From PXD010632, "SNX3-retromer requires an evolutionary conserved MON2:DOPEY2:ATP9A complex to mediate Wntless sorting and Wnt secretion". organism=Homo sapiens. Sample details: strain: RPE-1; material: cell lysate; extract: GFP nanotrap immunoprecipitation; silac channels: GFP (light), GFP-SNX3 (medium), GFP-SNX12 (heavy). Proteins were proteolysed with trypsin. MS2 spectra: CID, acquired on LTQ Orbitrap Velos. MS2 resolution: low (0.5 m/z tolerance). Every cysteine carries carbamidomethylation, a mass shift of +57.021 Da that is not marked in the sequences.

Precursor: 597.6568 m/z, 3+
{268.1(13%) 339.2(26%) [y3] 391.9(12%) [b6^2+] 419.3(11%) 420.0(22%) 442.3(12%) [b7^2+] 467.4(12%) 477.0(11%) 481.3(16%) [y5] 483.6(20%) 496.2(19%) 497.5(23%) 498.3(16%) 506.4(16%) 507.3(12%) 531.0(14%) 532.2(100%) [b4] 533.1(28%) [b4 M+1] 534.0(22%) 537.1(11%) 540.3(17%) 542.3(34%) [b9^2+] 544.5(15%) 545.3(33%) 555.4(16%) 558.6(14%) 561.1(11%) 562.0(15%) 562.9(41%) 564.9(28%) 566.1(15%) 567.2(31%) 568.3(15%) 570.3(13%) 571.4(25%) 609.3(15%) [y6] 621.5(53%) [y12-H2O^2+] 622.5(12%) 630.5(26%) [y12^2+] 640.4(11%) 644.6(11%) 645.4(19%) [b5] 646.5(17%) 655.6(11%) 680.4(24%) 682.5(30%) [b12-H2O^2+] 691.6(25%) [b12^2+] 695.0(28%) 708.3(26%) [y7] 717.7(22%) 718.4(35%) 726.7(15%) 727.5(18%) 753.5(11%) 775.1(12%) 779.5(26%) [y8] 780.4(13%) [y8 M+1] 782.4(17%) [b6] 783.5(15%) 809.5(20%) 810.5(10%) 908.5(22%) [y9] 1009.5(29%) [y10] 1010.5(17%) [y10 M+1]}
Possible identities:
1. YR(+10)SDIHTEAVQAALAK(+8) 99%
PTMs: a heavy SILAC label on R2 and a heavy SILAC label on K16; Monoisotopic mass: 1789.9442 Da; Mass error: +2.5 ppm; Bond coverage: 10 of 15; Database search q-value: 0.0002; From protein: Disco-interacting protein 2 homolog B (DIP2B, Q9P265); Protein positions: 98-113; Organism: Homo sapiens